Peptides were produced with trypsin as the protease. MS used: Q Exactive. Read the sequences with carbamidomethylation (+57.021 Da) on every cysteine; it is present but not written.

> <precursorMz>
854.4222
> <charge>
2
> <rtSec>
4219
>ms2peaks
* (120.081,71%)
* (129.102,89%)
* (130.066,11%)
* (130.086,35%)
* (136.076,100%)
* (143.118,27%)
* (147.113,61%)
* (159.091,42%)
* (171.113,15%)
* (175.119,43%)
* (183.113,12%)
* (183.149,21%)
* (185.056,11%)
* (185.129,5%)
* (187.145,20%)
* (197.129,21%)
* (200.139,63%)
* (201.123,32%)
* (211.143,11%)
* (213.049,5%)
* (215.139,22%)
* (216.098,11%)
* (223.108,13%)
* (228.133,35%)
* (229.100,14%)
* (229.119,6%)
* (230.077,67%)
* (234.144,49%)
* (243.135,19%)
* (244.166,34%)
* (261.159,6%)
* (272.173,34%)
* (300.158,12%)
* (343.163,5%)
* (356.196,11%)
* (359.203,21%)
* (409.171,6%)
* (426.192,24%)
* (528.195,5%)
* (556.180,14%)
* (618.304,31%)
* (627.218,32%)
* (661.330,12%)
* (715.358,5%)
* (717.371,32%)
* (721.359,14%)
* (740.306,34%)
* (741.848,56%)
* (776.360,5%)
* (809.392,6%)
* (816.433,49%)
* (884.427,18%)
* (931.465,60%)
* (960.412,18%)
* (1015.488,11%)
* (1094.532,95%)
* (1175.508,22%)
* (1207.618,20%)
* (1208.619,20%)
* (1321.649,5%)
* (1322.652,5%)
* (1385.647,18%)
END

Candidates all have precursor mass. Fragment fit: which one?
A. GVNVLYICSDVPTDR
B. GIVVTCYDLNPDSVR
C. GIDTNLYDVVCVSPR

The peptide is GIDTNLYDVVCVSPR (C). A count of matched b and y ions gives 1 for A, 2 for B and 12 for C.

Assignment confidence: very high
Peak labels:
175.119	y1
272.173	y2
359.203	y3
618.304	y5
717.371	y6
816.433	y7
931.465	y8
1094.532	y9
1207.618	y10
1321.649	y11
661.330	y11^2+
171.113	b2
143.118	a2
136.076	immonium Y
1208.619	y10 13C
1322.652	y11 13C